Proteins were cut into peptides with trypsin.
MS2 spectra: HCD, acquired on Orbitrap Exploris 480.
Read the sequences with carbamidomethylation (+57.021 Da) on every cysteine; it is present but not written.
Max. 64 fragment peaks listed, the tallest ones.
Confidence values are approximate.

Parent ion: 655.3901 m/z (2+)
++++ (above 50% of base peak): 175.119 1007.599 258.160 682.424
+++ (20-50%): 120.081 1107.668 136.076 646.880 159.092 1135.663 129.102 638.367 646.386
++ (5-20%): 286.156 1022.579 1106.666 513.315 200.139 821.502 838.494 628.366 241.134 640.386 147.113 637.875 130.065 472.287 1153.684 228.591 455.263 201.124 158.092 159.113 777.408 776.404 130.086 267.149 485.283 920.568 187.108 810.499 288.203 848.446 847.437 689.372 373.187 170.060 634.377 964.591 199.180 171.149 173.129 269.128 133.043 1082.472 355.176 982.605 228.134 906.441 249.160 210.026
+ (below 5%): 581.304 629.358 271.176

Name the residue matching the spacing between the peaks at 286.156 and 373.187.
The distance between the peaks is 87.031, which fits the residue mass of serine (S), 87.032.

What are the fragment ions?
y(1)-17 = 158.092 | immonium W = 159.092 | internal-VS-28 = 159.113 | internal-SI-28 = 173.129 | y(1) = 175.119 | internal-VS = 187.108 | internal-SI = 201.124 | a(2) = 258.160 | y(2)-17 = 271.176 | b(2) = 286.156 | y(2) = 288.203 | b(3)-18 = 355.176 | b(3) = 373.187 | y(4)-17 = 455.263 | y(4) = 472.287 | precursor-18^2 = 646.386 | precursor-17^2 = 646.880 | y(6) = 682.424 | a(7) = 810.499 | y(7)-17 = 821.502 | b(7) = 838.494 | y(8)-17 = 920.568 | y(9)-17 = 1007.599 | b(9) = 1022.579 | y(10)-17 = 1106.666 | a(10) = 1107.668 | b(10) = 1135.663

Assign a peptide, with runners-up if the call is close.
WVSVRPLPSIR
Probability: 0.99